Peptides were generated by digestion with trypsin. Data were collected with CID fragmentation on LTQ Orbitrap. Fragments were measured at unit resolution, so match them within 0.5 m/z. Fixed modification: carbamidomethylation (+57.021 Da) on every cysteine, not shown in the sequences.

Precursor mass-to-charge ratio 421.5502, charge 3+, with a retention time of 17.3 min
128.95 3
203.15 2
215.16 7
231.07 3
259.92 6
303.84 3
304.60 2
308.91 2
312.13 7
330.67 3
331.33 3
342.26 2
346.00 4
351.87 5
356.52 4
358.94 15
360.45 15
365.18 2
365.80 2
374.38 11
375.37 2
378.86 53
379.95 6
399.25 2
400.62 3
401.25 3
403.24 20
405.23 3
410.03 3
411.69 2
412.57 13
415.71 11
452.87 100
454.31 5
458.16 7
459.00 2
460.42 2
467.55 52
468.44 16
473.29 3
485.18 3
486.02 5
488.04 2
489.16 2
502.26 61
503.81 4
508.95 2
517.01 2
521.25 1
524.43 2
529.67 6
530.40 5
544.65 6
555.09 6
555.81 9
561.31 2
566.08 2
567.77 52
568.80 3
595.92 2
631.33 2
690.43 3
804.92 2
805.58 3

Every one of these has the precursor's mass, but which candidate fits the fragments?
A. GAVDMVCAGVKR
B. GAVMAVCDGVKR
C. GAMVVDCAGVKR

Answer: C

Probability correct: 99%
Fragment ions: 128.95: b2, 259.92: b3, 358.94: b4, 378.86: y10 3+, 403.24: y7 2+, 415.71: p-H2O 3+, 452.87: y8 2+, 458.16: b5, 459.00: b5 isotope, 502.26: y9 2+, 544.65: b11 2+, 567.77: y10 2+